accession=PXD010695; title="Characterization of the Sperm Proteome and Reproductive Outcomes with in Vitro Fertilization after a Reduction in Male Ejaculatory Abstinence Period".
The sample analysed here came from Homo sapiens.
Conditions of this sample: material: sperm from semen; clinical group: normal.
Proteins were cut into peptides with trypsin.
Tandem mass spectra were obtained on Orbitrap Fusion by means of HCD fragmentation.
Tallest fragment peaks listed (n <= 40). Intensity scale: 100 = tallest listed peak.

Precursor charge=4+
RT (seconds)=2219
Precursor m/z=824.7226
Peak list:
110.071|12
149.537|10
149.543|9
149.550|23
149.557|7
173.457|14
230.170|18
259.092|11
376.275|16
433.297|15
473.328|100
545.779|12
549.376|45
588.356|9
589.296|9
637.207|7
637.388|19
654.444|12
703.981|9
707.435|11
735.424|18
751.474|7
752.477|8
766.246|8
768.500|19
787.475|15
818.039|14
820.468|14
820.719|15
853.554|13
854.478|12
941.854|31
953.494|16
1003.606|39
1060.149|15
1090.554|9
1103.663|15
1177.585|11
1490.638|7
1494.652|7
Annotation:
mz,ion
110.071,imm. H
230.170,tag ion
376.275,y1
473.328,y2
545.779,y6^2+
549.376,b6^2+
588.356,y3
589.296,y7^2+
654.444,b8^2+
703.981,b9^2+
735.424,y4
768.500,b10^2+
818.039,b11^2+
820.468,parent-17^4+
820.719,parent-17^4+ iso1
853.554,b12^2+
941.854,b21^3+
953.494,y5
1003.606,b15^2+
1060.149,b16^2+
1090.554,y6
1103.663,b17^2+
1177.585,y7
Candidates:
  (+229.16)-GNLLLK(+229.16)PIVEVAGQDISHW(+31.99)FDPK(+229.16), probability 0.90
Mods: a TMT 6/10/11-plex tag on the N-terminus, a TMT 6/10/11-plex tag on K6, dioxidation on W19 and a TMT 6/10/11-plex tag on K23; Formula: C144[13C]12H246N33[15N]3O41; Calculated mass: 3294.8585 Da; Bonds covered: 14 of 22; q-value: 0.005; Neutral mass: 3294.861 Da; Residues the ladder does not order: G1-K6, P7-I8, G13-D15